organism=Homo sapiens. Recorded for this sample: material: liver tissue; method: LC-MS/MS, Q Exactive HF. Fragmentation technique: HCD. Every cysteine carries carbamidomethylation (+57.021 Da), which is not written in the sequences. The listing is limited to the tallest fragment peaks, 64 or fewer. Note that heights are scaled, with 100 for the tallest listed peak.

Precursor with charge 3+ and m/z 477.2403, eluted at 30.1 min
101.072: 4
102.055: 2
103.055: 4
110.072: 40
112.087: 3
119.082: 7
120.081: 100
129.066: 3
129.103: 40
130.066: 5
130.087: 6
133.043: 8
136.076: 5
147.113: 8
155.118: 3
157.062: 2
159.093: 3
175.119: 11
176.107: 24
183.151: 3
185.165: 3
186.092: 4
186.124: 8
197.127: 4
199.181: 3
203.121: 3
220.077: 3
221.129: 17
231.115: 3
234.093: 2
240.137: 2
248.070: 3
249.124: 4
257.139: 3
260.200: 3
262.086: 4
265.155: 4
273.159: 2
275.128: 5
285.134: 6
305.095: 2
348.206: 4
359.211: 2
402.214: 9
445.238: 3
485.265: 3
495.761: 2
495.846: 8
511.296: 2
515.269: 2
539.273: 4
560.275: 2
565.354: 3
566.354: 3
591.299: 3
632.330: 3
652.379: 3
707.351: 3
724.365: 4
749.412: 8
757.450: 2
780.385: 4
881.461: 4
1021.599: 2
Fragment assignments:
265.155: y2 +FV
402.214: y3 +H
539.273: y4 +H
749.412: y6 +PI
591.299: y10(2+)
249.124: b2 +FT
231.115: b2-H2O
221.129: a2
186.124: int GK
220.077: int CS-CO
234.093: int TC-CO
248.070: int CS
257.139: int HF-CO
262.086: int TC
285.134: int HF
348.206: int PIH
485.265: int PIHH
632.330: int PIHHF
110.072: immonium H
120.081: immonium F
133.043: immonium C(cam)
Peptide: FTCSGKPIHHFV - 0.90
Calculated monoisotopic mass: 1428.6972 Da; Precursor mass error: +1.3 ppm; Intensity explained: 53%; Species: Homo sapiens; Measured neutral mass: 1428.699 Da; Order taken from the database: F1-T2, C3-K6, P7-I8, F11-V12